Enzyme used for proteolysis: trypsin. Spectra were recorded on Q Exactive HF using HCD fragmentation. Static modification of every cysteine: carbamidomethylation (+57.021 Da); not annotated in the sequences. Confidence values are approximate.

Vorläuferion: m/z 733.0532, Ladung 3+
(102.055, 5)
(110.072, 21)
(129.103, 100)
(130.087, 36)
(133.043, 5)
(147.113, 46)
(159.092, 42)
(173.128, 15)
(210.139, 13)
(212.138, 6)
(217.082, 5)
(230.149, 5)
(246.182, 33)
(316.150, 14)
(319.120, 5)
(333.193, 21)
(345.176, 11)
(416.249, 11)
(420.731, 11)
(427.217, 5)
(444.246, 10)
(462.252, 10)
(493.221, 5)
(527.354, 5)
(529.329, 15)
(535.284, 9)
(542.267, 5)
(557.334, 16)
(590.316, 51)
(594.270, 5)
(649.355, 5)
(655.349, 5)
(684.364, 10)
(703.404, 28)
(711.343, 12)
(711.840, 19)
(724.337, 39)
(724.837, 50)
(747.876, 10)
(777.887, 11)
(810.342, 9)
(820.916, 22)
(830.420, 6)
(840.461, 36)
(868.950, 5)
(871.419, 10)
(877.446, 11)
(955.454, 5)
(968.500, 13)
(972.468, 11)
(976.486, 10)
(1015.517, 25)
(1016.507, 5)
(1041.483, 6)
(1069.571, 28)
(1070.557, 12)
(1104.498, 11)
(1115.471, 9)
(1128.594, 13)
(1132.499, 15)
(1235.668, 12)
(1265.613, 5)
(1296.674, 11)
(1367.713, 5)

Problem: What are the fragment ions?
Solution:
  129.103 y1-18
  590.316 y6
  147.113 y1
  130.087 y1-17
  840.461 y8
  246.182 y2
  1069.571 y10
  703.404 y7
  1015.517 b11
  820.916 y17(2+)
  110.072 immonium H
  557.334 b5
  529.329 a5
  316.150 TDV internal
  968.500 y9
  1128.594 b12
  345.176 b3
  416.249 a4
  877.446 y18(2+)
  1296.674 y13
  420.731 y8(2+)
  444.246 b4
  976.486 b20(2+)
  684.364 y14(2+)
  747.876 b15(2+)
  462.252 y4
  535.284 y10(2+)
  830.420 b8
  212.138 b2-18
  102.055 immonium E
  868.950 y18-17(2+)
  1367.713 y14
  427.217 b4-17
  230.149 b2
  217.082 TD internal

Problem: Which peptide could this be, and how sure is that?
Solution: KTDVISGEAGGITQHIGASEVK [near certain, 99%]

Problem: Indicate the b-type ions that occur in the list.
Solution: b2, b3, b4, b5, b8, b11, b12, b15 and b20.

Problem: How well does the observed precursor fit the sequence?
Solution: The calculated value is m/z 733.0535, and the resulting error is -0.4 ppm.

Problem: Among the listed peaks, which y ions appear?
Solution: y1, y2, y4, y6, y7, y8, y9, y10, y13, y14, y17 and y18.